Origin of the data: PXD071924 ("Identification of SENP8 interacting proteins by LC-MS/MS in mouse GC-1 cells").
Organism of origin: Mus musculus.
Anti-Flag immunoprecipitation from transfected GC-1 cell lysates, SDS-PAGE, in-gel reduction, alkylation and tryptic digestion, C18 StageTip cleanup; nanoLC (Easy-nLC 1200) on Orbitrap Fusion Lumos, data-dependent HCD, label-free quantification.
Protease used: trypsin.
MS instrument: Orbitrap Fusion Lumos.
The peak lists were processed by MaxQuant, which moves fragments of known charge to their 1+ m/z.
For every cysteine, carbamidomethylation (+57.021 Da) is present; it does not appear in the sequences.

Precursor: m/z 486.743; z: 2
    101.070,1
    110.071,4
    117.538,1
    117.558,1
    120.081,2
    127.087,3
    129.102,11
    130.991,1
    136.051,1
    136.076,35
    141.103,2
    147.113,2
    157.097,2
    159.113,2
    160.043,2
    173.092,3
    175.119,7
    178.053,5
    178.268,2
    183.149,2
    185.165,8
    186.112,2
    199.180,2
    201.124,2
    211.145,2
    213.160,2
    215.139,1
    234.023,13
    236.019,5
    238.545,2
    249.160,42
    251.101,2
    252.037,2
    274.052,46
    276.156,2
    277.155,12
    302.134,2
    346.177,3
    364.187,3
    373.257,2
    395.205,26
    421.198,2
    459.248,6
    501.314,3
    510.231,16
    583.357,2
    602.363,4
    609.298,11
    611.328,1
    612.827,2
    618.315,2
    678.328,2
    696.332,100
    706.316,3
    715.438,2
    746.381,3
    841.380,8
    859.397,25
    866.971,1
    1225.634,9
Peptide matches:
#1 LYSVDYGR (99%)
Modifications: none; Matched intensity: 62%; Bonds covered: 6 of 7; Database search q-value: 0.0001; Organism: Mus musculus; Precursor neutral mass: 971.471 Da; Residues the ladder does not order: Y6-G7
Ion assignments: 136.076 = Y immonium | 175.119 = y(1) | 249.160 = a(2) | 251.101 = int YS | 277.155 = b(2) | 302.134 = int SVD | 346.177 = b(3)-18 | 364.187 = b(3) | 395.205 = y(3) | 421.198 = y(7)-18^2+ | 510.231 = y(4) | 609.298 = y(5) | 678.328 = y(6)-18 | 696.332 = y(6) | 841.380 = y(7)-18 | 859.397 = y(7)